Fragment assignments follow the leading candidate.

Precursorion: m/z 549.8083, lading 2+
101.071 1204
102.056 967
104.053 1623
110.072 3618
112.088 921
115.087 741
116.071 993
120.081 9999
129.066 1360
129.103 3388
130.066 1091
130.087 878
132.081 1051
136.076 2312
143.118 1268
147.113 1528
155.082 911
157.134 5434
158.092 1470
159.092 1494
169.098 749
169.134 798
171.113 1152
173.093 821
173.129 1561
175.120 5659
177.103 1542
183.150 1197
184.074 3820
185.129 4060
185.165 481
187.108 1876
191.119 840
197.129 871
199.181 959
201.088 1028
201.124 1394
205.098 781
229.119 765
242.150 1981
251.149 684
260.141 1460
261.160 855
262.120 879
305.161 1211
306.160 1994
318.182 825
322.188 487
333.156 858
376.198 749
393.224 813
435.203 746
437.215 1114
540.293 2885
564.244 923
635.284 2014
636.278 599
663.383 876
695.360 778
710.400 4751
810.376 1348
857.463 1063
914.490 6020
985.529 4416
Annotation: 101.071 is AG-28 internal, 112.088 is R-17 immonium, 120.081 is F immonium, 129.066 is AG internal, 143.118 is GI-28 internal, 157.134 is a2, 158.092 is y1-17, 171.113 is GI internal, 175.120 is y1, 177.103 is GF-28 internal, 185.129 is b2, 205.098 is GF internal, 242.150 is b3, 261.160 is IF internal, 262.120 is GFG internal, 305.161 is y2-17, 318.182 is FGI internal, 322.188 is y2, 333.156 is AGFG internal, 376.198 is y3-17, 393.224 is y3, 540.293 is y4, 710.400 is y6, 857.463 is y7, 914.490 is y8, 985.529 is y9
Ranked matches:
#1 IAGFGIFAFR (0.99)
Elemental formula: C55H79N13O11
Precursor error: -0.1 ppm
Backbone bonds with an ion: 8 of 9
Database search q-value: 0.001
Protein: Amidophosphoribosyltransferase (ad-7, F5HFP2)
Species: Neurospora crassa
Neutral mass: 1097.602 Da

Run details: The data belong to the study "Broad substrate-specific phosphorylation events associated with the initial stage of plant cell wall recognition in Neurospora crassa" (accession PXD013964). The sample derives from Neurospora crassa. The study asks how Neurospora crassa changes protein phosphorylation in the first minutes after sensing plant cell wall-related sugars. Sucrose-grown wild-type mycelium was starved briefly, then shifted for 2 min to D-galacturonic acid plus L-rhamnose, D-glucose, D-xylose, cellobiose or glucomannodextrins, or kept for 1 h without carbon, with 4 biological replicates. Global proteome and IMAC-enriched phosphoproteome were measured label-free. Sample conditions: strain: FGSC 2489; genotype: wild type; medium: Vogel's salts, pre-grown on 2% sucrose; treatment: cellobiose; dose: 0.5%; time: 2 minute. The proteins underwent trypsin digestion. MS/MS acquired on Q Exactive.